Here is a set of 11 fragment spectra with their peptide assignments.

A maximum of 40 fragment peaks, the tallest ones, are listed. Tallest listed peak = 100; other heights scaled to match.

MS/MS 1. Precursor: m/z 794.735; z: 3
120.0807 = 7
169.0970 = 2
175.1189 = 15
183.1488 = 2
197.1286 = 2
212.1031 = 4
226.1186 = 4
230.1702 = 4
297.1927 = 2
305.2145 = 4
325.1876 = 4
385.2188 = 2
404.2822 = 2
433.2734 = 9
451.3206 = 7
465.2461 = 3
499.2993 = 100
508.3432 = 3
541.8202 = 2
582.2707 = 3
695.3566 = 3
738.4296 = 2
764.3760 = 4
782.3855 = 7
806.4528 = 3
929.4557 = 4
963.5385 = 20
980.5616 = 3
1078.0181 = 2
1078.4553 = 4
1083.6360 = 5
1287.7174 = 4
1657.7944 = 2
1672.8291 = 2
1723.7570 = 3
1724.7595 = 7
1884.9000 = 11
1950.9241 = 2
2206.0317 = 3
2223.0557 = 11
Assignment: [+304.2071]-QC[+45.9877]LSFC[+45.9877]PAGVPIRDPNIR [0.90]
Matched peaks:
y1 175.1189
y4 499.2993
y8 980.5616
b1 433.2734
b2 582.2707
b3 695.3566
b4 782.3855
b5 929.4557
b6 1078.4553
y3-NH3 385.2188
y8-NH3 963.5385
y12-NH3 1287.7174
b4-H2O 764.3760
internal PA 169.0970
internal VP 197.1286
internal PN 212.1031
internal PAG 226.1186
internal PNI 325.1876
immonium F 120.0807
whole tag 305.2145

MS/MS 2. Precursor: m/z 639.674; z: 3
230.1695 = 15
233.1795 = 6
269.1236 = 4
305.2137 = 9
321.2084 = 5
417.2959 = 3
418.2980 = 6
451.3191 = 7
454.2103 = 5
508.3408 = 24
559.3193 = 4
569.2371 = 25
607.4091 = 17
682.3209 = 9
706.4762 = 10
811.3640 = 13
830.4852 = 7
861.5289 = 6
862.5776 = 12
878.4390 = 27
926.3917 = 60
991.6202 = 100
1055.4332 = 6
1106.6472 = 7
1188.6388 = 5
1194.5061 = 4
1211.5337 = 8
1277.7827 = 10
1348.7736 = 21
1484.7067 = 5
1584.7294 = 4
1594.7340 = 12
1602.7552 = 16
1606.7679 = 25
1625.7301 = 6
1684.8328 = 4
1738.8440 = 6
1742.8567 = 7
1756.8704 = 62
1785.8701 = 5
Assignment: [+304.2071]-C[+45.9877]DLEDERVVGK[+304.2071] [0.90]
Matched peaks:
y1 451.3191
y2 508.3408
y3 607.4091
y4 706.4762
y5 862.5776
y6 991.6202
y7 1106.6472
y9 1348.7736
b1 454.2103
b2 569.2371
b3 682.3209
b4 811.3640
b5 926.3917
b6 1055.4332
b7 1211.5337
b7-NH3 1194.5061
whole tag 305.2137

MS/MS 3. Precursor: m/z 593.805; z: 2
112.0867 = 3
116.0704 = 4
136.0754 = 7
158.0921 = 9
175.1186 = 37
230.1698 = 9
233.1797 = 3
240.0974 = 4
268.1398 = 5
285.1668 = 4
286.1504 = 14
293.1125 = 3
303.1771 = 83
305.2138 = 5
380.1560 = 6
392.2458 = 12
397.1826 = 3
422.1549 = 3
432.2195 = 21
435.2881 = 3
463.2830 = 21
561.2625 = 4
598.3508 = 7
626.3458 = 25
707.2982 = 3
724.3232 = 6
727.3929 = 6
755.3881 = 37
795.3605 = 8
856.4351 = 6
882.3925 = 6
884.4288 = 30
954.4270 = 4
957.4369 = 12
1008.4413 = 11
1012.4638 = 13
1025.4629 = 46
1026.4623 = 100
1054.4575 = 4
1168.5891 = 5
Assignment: (+304.21)-SAYEEQR [0.99]
Chemical formula: C44[13C]7H80N12[15N]2O18 | Order taken from the database: none
Matched peaks:
y1 175.1186
y2 303.1771
y3 432.2195
y4 561.2625
y5 724.3232
y6 795.3605
b1 392.2458
b2 463.2830
b3 626.3458
b4 755.3881
b5 884.4288
y1-NH3 158.0921
y2-H2O 285.1668
y2-NH3 286.1504
y5-NH3 707.2982
a2 435.2881
a3 598.3508
a4 727.3929
a5 856.4351
internal YE 293.1125
internal YEE 422.1549
immonium R-NH3 112.0867
immonium Y 136.0754
whole tag 305.2138

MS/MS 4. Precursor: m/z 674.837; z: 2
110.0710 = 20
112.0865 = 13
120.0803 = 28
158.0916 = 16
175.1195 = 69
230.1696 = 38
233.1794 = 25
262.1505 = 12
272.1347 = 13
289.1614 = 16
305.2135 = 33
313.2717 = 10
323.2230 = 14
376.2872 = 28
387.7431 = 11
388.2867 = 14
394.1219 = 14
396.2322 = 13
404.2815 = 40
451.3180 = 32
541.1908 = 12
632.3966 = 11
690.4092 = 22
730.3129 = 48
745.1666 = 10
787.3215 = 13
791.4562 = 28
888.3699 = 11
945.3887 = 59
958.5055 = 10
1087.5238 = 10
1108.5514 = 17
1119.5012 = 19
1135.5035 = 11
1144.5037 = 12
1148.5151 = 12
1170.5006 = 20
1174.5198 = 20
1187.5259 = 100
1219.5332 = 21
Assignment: [+304.2071]-VGTQTFC[+45.9877]SR [0.90]
Matched peaks:
y1 175.1195
y2 262.1505
y6 787.3215
y7 888.3699
y8 945.3887
b1 404.2815
b4 690.4092
b5 791.4562
b7 1087.5238
y1-NH3 158.0916
y3-NH3 394.1219
y4-NH3 541.1908
a1 376.2872
immonium R-NH3 112.0865
immonium F 120.0803
whole tag 305.2135

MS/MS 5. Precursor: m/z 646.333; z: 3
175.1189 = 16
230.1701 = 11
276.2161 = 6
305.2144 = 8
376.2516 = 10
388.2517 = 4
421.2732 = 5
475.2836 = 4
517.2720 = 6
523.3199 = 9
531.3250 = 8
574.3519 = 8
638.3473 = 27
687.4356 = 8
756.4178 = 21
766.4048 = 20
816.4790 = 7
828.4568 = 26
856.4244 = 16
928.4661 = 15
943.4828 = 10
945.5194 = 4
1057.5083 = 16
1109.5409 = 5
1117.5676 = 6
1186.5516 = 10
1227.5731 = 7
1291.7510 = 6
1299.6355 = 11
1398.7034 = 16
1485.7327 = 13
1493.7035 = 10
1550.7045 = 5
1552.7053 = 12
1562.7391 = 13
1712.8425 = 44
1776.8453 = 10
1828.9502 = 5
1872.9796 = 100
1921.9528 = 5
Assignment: [+304.2071]-M[+15.9949]SVIEEGDC[+45.9877]K[+304.2071]R [0.90]
Matched peaks:
y1 175.1189
y3 756.4178
y5 928.4661
y6 1057.5083
y7 1186.5516
y8 1299.6355
y9 1398.7034
y10 1485.7327
b3 638.3473
b2-CH4SO 475.2836
b3-CH4SO 574.3519
b4-CH4SO 687.4356
b5-CH4SO 816.4790
b6-CH4SO 945.5194
b8-CH4SO 1117.5676
whole tag 305.2144

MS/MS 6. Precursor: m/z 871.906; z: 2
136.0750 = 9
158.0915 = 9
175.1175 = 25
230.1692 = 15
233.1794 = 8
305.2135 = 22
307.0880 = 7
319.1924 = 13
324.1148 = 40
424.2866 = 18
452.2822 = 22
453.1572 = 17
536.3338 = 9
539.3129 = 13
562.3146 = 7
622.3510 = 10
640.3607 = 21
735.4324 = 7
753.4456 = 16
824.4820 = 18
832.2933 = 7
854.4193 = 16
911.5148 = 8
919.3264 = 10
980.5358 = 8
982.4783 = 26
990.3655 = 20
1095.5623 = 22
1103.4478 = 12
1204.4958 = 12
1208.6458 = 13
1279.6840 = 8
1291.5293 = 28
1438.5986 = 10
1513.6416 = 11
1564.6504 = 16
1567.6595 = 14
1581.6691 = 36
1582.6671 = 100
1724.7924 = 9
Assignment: [+304.2071]-FSTIASSYEEC[+45.9877]R [0.90]
Matched peaks:
y1 175.1175
y2 324.1148
y3 453.1572
y6 832.2933
y7 919.3264
y8 990.3655
y9 1103.4478
y10 1204.4958
y11 1291.5293
b1 452.2822
b2 539.3129
b3 640.3607
b4 753.4456
b5 824.4820
b6 911.5148
y1-NH3 158.0915
y2-NH3 307.0880
b3-H2O 622.3510
b4-H2O 735.4324
b7-H2O 980.5358
a1 424.2866
immonium Y 136.0750
whole tag 305.2135

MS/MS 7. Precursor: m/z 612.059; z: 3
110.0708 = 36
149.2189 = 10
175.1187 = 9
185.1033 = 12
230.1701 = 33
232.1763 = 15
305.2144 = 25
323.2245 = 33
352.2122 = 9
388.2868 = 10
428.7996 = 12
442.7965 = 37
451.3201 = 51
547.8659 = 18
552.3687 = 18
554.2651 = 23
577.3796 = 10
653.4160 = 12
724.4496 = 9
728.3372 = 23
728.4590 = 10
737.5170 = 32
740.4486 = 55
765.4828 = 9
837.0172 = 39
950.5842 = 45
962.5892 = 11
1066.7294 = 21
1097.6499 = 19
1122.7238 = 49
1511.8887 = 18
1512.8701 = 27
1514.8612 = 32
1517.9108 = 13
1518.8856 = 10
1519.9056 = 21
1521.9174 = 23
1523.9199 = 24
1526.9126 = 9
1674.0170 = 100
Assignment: (+304.21)-K(+304.21)FPISTTK(+304.21) [0.99]
Chemical formula: C67[13C]21H147N13[15N]6O21 | Order taken from the database: P3-I4
Matched peaks:
y1 451.3201
y2 552.3687
y3 653.4160
y4 740.4486
y6 950.5842
y7 1097.6499
b1 737.5170
b2^2+ 442.7965
b4^2+ 547.8659
whole tag 305.2144

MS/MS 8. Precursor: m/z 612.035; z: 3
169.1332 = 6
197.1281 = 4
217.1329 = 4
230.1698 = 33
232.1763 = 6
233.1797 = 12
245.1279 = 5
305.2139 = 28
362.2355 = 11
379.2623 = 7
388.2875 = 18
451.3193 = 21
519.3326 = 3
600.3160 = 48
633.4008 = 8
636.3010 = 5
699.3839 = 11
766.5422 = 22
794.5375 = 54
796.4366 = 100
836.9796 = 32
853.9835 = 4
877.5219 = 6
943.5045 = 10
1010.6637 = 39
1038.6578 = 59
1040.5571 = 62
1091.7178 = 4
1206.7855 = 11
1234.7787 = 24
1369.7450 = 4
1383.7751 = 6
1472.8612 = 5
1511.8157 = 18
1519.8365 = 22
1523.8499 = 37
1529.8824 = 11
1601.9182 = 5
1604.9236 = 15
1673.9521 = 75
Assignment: [+304.2071]-GK[+304.2071]PFPVC[+45.9877]K[+304.2071] [0.90]
Matched peaks:
y1 451.3193
y2 600.3160
y3 699.3839
y4 796.4366
y5 943.5045
y6 1040.5571
y7 1472.8612
b1 362.2355
b2 794.5375
b4 1038.6578
b6 1234.7787
b7 1383.7751
a2 766.5422
a4 1010.6637
a6 1206.7855
internal PV-CO 169.1332
internal PV 197.1281
internal PF-CO 217.1329
internal PF 245.1279
whole tag 305.2139

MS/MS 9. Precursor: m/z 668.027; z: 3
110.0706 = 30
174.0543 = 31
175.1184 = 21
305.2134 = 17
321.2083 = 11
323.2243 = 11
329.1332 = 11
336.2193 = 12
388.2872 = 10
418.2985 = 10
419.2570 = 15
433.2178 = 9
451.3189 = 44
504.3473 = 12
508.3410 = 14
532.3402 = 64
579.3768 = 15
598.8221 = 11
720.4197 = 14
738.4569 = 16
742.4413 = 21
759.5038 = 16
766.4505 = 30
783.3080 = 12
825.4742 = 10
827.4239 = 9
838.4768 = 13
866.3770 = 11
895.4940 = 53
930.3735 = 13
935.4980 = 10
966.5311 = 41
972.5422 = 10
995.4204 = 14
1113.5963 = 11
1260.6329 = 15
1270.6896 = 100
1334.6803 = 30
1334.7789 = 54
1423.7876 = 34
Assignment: (+304.21)-NIPHEAFM(+15.99)YQK(+304.21) [0.99]
Chemical formula: C79[13C]14H142N18[15N]4O24S | Order taken from the database: P3-H4
Matched peaks:
y1 451.3189
y2 579.3768
y3 742.4413
b1 419.2570
b2 532.3402
b4 766.4505
b5 895.4940
b6 966.5311
b7 1113.5963
b8 1260.6329
y4-CH4SO 825.4742
y5-CH4SO 972.5422
a2 504.3473
a4 738.4569
immonium H 110.0706
whole tag 305.2134

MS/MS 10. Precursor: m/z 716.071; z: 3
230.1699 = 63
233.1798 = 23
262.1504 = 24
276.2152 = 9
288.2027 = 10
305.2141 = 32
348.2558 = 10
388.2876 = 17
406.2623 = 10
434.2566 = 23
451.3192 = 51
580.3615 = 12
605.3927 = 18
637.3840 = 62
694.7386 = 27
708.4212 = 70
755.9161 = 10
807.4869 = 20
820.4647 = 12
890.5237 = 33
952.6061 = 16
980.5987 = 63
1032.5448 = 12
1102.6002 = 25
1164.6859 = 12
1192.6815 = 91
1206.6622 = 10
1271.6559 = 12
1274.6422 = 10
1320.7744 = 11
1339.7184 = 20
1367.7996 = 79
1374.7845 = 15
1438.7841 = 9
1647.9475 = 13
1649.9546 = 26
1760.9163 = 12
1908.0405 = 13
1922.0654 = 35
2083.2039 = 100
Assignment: (+304.21)-EK(+304.21)NPDM(+15.99)VAGEK(+304.21) [0.99]
Chemical formula: C74[13C]21H159N17[15N]6O29S | Order taken from the database: K2-N3, P4-D5
Matched peaks:
y1 451.3192
y2 580.3615
y3 637.3840
y4 708.4212
y5 807.4869
b1 434.2566
b3 980.5987
b5 1192.6815
b6 1339.7184
b7 1438.7841
y6-CH4SO 890.5237
y8-CH4SO 1102.6002
b7-CH4SO 1374.7845
a1 406.2623
a3 952.6061
a5 1164.6859
p-CH4SO^3+ 694.7386
whole tag 305.2141

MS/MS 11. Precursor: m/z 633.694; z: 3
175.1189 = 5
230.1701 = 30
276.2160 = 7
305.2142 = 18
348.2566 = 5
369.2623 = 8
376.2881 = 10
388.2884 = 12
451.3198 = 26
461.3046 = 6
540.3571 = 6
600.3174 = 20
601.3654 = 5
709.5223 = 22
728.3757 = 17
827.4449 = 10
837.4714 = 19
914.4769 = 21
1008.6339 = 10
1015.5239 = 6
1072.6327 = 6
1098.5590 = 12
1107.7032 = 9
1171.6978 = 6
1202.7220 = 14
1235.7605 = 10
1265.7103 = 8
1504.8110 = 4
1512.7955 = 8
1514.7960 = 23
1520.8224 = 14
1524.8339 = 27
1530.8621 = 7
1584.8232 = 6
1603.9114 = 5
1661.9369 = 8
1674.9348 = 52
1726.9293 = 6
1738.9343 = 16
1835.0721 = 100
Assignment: [+304.2071]-K[+304.2071]M[+15.9949]TSVQC[+45.9877]K[+304.2071] [0.90]
Matched peaks:
y1 451.3198
y2 600.3174
y3 728.3757
y4 827.4449
y5 914.4769
y6 1015.5239
b1^2+ 369.2623
b4 1072.6327
b5 1171.6978
y7-CH4SO 1098.5590
b4-CH4SO 1008.6339
b5-CH4SO 1107.7032
b6-CH4SO 1235.7605
a1 709.5223
whole tag 305.2142

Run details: The sample was obtained from Mus musculus. Enzyme used for proteolysis: trypsin. Mass spectrometer: Orbitrap Fusion Lumos.